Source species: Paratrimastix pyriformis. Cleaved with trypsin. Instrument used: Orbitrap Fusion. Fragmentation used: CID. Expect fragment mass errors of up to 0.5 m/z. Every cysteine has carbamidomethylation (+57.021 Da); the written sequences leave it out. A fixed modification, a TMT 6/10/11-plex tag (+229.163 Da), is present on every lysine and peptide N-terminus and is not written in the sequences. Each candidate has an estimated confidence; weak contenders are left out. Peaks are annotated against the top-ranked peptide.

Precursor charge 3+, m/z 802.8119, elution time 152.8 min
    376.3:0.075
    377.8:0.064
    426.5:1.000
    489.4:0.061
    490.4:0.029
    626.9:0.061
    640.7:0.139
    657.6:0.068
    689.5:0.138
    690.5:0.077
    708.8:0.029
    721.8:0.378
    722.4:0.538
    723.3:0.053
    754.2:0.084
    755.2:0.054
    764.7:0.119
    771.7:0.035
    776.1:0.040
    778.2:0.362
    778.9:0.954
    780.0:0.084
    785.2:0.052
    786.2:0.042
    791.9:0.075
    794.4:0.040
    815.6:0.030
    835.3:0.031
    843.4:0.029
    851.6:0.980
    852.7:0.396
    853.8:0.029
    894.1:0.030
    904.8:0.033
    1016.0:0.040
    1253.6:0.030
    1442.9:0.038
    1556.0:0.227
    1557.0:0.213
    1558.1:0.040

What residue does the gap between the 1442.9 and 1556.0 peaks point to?
The difference is 113.1, which corresponds to leucine or isoleucine (L/I), residue mass 113.1.

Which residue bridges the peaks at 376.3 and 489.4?
The distance between the peaks is 113.1, which fits the residue mass of leucine or isoleucine (L/I), 113.1.

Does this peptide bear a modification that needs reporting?
No reportable modification.

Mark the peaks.
376.3 -> y1, 489.4 -> y2, 657.6 -> y4, 754.2 -> y5, 377.8 -> y5²⁺, 851.6 -> y6, 426.5 -> y6²⁺, 689.5 -> b4, 843.4 -> b6, 640.7 -> b10²⁺, 1442.9 -> b11, 721.8 -> b11²⁺, 1556.0 -> b12, 778.9 -> b12²⁺, 1016.0 -> b17²⁺, 815.6 -> a6, 690.5 -> b4 iso1, 755.2 -> y5 iso1, 852.7 -> y6 iso1, 1557.0 -> b12 iso1

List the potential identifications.
ALFQPGPPLEYIPPPALK
Estimated probability: 99%

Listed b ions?
b4, b6, b10, b11, b12 and b17.

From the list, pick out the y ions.
y1, y2, y4, y5 and y6.